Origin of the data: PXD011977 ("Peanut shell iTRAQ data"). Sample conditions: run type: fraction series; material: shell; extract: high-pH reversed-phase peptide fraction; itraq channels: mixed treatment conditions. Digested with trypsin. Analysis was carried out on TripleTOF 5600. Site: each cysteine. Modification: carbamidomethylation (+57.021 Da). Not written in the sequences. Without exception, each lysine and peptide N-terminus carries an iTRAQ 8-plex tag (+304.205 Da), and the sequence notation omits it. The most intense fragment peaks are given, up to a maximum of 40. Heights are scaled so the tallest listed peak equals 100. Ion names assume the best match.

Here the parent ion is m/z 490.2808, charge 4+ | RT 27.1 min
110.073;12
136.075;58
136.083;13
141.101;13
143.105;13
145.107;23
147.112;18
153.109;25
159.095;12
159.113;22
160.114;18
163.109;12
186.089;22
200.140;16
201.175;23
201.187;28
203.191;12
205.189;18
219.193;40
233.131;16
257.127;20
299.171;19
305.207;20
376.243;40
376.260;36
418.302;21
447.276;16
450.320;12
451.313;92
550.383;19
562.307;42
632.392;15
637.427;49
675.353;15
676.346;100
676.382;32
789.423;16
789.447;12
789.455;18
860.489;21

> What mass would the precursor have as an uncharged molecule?
1957.094 Da, i.e. (m/z − 1.00728) × 4.

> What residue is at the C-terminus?
The residue is lysine (K).

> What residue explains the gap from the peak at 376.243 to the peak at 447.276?
The gap is 71.033, which matches alanine (A), residue mass 71.037.

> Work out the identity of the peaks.
  451.313 y_1+ +K
  550.383 y_2+ +V
  637.427 y_3+ +S
  376.243 b_1+ +A
  447.276 b_2+ +A
  562.307 b_3+ +D
  676.346 b_4+ +N
  789.447 b_5+ +I
  860.489 b_6+ +A
  299.171 internal NIA
  136.075 imm(Y)
  305.207 tag ion

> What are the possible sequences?
* AADNIAANLYSVK | 99%

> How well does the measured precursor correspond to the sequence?
Theory gives m/z 490.2846; the error is then -7.8 ppm.

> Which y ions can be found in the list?
y1, y2 and y3.